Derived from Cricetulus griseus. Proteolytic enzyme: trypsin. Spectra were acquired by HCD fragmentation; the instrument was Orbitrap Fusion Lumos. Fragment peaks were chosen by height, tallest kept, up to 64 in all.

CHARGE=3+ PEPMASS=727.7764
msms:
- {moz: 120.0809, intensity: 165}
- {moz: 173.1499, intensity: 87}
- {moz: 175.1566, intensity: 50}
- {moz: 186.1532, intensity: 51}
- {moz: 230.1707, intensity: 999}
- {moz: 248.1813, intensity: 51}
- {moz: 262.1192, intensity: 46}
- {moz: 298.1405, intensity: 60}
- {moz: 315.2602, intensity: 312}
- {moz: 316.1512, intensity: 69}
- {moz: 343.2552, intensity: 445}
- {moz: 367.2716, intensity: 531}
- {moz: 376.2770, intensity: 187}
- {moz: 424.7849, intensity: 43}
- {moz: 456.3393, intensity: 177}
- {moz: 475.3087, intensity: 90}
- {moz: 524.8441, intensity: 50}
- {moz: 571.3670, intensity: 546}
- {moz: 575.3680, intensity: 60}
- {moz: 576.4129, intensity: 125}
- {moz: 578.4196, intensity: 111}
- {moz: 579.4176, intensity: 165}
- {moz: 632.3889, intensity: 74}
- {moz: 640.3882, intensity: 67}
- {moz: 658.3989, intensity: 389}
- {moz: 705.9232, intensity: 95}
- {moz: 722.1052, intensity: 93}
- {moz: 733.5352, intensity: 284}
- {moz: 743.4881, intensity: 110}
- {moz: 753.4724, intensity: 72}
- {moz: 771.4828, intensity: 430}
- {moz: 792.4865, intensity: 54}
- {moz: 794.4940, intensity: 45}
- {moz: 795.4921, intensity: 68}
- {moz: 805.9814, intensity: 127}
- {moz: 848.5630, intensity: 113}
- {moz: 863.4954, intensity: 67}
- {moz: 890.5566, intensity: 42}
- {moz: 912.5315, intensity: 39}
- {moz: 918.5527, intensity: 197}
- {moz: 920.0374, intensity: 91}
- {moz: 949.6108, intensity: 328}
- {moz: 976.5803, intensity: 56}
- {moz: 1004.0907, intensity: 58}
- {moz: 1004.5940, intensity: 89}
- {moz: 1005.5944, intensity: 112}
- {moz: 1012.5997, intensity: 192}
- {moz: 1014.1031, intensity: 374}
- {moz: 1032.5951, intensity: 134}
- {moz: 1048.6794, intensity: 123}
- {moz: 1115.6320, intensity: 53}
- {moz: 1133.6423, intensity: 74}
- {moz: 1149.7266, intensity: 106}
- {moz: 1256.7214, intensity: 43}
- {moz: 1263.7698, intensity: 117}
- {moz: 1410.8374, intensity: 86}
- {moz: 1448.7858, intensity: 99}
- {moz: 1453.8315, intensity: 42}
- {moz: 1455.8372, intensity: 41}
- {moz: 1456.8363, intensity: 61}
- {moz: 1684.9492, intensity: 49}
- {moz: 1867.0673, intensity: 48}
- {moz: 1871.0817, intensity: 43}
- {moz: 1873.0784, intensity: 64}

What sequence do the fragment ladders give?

Neutral precursor mass: 2180.307 Da, from m/z 727.7764 at charge 3+.

Reading the y ions from the C-terminus, with water plus a proton (19.018) as the start:
y1 376.2770: +357.2592 = K(+229.16)
y2 733.5352: +357.2582 = K(+229.16)
y3 848.5630: +115.0278 = D
y4 949.6108: +101.0478 = T
y5 1048.6794: +99.0686 = V
y6 1149.7266: +101.0472 = T
y7 1263.7698: +114.0432 = N
y8 1410.8374: +147.0676 = F
Last y ion to MH+: 770.48 = an unassigned stretch

The b-ion series, read from the N-terminus, with a start of 1.007 (one proton):
b1 343.2552: +342.2479 = L/I with the terminal +229.16
b2 456.3393: +113.0841 = L/I
b3 571.3670: +115.0277 = D
b4 658.3989: +87.0319 = S
b5 771.4828: +113.0839 = L/I
b6 918.5527: +147.0699 = F
b7 1032.5951: +114.0424 = N
b8 1133.6423: +101.0472 = T
b? 1448.7858: +315.1435 = an unassigned stretch
Spacing between the final b ion and MH+ minus water: 714.52 = a mass that would fit K(+229.16) + K(+229.16)

Match: (tmt)-IIDSLFNTVTDK(tmt)K(tmt), calculated mass 2180.303 Da. The steps do not tell L from I, so the letters chosen there are not shown by the ladders.

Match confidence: 99%
Annotation: 376.2770 y1, 733.5352 y2, 367.2716 y2^2+, 848.5630 y3, 424.7849 y3^2+, 949.6108 y4, 475.3087 y4^2+, 1048.6794 y5, 524.8441 y5^2+, 1149.7266 y6, 575.3680 y6^2+, 1263.7698 y7, 632.3889 y7^2+, 1410.8374 y8, 705.9232 y8^2+, 805.9814 y10^2+, 863.4954 y11^2+, 920.0374 y12^2+, 343.2552 b1, 456.3393 b2, 571.3670 b3, 658.3989 b4, 771.4828 b5, 918.5527 b6, 1032.5951 b7, 1133.6423 b8, 1448.7858 b11, 640.3882 b4-H2O, 753.4724 b5-H2O, 1115.6320 b8-H2O, 315.2602 a1, 743.4881 a5, 890.5566 a6, 1004.5940 a7, 722.1052 precursor-NH3^3+, 262.1192 FN internal, 298.1405 IDS-H2O internal, 316.1512 IDS internal, 120.0809 F immonium, 230.1707 cleaved tag, 1005.5944 a7 M+1